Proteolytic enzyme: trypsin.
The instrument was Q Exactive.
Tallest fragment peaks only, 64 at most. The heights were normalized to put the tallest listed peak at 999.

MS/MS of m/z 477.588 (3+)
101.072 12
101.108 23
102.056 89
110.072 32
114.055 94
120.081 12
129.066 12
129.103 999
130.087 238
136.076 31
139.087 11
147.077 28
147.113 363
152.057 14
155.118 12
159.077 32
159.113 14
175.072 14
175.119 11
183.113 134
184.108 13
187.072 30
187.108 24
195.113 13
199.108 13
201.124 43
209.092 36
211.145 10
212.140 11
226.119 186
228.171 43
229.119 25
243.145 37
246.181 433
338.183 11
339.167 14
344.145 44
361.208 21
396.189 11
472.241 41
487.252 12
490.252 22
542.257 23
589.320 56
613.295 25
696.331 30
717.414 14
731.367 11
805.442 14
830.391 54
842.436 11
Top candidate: [Acetyl]-ANKGEATKVEDVK
Probability: 99%
Close rivals: none
Modified residues: acetylation on the N-terminus
Formula: C60H103N17O23
Bond coverage: 9 of 12
Residues whose order the peaks leave open: N2-E5
Fragment matches: 129.103: y1-H2O | 246.181: y2 | 147.113: y1 | 130.087: y1-NH3 | 114.055: b1 | 102.056: imm. E | 589.320: y5 | 344.145: internal VED | 201.124: internal VE-CO | 228.171: y2-H2O | 472.241: y4-H2O | 243.145: internal NK | 159.077: internal GE-CO | 187.072: internal GE | 696.331: b7-H2O | 229.119: internal VE | 613.295: b6 | 542.257: b5 | 101.108: imm. K | 490.252: y4 | 361.208: y3 | 339.167: b3-NH3 | 717.414: y6 | 396.189: b4-NH3 | 338.183: b3-H2O | 842.436: b8